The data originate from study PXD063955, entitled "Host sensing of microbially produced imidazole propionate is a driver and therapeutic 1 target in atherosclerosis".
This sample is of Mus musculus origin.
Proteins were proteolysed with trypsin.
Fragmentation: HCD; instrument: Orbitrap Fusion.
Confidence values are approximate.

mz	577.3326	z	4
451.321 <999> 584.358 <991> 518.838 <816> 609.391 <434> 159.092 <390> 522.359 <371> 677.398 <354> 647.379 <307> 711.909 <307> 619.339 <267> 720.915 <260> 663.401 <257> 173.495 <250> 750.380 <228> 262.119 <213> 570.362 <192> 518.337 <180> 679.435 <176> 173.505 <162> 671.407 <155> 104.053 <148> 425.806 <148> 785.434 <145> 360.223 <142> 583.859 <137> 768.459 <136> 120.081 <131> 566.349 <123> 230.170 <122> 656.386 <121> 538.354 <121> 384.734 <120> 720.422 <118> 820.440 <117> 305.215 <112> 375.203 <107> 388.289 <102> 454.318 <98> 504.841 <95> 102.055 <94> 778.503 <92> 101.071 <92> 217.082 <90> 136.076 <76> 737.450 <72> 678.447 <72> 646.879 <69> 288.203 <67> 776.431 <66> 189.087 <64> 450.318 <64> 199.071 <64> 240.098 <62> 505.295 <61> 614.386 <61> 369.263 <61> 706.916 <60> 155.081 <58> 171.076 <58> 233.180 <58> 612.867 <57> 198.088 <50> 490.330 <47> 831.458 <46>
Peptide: [TMTpro]-K[TMTpro]LGEMWSEQSAK[TMTpro]
Estimated confidence: very high, 99%
Calculated mass: 2305.2922 Da; Share of listed intensity explained: 57%; Bonds covered: 11 of 11; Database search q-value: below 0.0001; Organism: Mus musculus; Order taken from the database: none
Fragment annotation: imm Q (101.071) | imm E (102.055) | imm M (104.053) | imm W (159.092) | int SE-CO (189.087) | int SE-H2O (199.071) | int SE (217.082) | tag ion (305.215) | y4-H2O++ (360.223) | b1++ (369.263) | b2++ (425.806) | y1 (451.321) | b3++ (454.318) | b4++ (518.838) | y2 (522.359) | b5++ (584.358) | y3 (609.391) | b6++ (677.398) | b7-H2O++ (711.909) | y4-NH3 (720.422) | b7++ (720.915) | y4 (737.450) | b8-H2O++ (776.431) | b8++ (785.434)